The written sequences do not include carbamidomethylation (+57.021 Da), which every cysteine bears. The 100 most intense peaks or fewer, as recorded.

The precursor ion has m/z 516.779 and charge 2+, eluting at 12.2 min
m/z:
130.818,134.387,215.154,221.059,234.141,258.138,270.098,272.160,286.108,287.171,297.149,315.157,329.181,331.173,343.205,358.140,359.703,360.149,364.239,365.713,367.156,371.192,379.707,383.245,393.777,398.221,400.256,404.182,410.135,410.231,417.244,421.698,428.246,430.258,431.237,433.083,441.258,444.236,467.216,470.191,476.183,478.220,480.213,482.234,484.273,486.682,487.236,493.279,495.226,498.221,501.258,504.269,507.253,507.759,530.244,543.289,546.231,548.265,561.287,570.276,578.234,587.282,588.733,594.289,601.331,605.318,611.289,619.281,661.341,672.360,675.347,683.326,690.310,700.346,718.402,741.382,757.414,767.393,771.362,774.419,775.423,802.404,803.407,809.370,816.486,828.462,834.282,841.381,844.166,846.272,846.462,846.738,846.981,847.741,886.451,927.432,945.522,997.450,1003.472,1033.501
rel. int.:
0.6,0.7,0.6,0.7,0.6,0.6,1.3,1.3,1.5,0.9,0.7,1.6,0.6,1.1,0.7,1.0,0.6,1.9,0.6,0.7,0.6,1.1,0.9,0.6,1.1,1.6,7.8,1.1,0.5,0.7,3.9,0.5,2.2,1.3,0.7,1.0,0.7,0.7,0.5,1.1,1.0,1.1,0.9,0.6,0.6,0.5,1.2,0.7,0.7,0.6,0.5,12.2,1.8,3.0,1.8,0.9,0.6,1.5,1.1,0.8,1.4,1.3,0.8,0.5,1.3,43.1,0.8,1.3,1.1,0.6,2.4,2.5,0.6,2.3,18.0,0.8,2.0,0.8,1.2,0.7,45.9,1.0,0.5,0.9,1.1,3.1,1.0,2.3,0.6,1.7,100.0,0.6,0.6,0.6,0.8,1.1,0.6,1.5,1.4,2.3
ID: SVAGITSGNVK
Reliability: very high
Alternative assignments: n/a
Matched intensity: 71%
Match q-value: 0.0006
Organism: Periconia digitata
Observed mass: 1031.543 Da
Peptide ends: one end was not made by the enzyme
Fragment assignments:
258.138: b3+
272.160: int. GIT
297.149: b4-H2O+
359.703: y7++
360.149: int. TSGN
379.707: y8-NH3++
410.231: b5-H2O+
417.244: y4+
428.246: b5+
504.269: y5+
605.318: y6+
718.402: y7+
757.414: y8-H2O+
775.423: y8+
846.462: y9+
886.451: b10+
945.522: y10+

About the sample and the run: Sample: Periconia digitata. Mycelium ground in liquid nitrogen, sequential Tris/NaCl/urea/guanidine extraction, reduction, alkylation, trypsin digestion, C18 cleanup; nanoUHPLC timsTOF Pro PASEF DDA, Aurora C18 column, 57 min gradient. The sample: strain: Y3 (CNCM I-4278); material: mycelium. Proteins were cut into peptides with trypsin. The instrument used was timsTOF Pro.